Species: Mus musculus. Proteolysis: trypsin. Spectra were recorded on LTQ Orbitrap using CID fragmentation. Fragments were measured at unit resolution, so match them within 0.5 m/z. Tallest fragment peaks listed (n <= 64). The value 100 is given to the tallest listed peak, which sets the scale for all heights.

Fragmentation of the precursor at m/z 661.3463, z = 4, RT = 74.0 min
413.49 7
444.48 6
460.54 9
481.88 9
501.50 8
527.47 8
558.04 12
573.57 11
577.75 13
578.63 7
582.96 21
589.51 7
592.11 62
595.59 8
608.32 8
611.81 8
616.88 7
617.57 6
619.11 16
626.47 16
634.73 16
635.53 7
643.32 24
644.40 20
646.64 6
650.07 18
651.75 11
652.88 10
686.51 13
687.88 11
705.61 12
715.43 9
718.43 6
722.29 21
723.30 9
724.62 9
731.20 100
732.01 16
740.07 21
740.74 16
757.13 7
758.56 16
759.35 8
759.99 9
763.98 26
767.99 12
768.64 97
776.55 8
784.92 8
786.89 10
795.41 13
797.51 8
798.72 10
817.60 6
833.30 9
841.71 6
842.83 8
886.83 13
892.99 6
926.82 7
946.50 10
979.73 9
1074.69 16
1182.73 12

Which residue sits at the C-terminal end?
Lysine (K)

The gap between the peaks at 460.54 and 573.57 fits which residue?
Spacing 113.03 -> leucine or isoleucine (L/I), residue mass 113.08.

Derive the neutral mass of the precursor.
Applying (m/z − 1.00728) × 4 yields 2641.356 Da.

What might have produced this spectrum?
DATSHVLTDLEPGQEYTVLLIAEK
ID confidence: 99%

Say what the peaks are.
| m/z | ion |
|---|---|
| 413.49 | b8 2+ |
| 460.54 | y4 |
| 527.47 | b10 2+ |
| 573.57 | y5 |
| 592.11 | b11 2+ |
| 686.51 | y6 |
| 731.20 | y13 2+ |
| 757.13 | y20 3+ |
| 768.64 | y7-NH3 |
| 795.41 | y14 2+ |
| 886.83 | y8 |
| 1182.73 | b11 |

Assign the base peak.
m/z 731.20 is y13 2+: the last 13 residues (PGQEYTVLLIAEK), charge 2+.

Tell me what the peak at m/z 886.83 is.
The ion y8 gives the peak at m/z 886.83; it corresponds to the last 8 residues (TVLLIAEK), charge 1+.

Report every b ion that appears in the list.
b8, b10 and b11.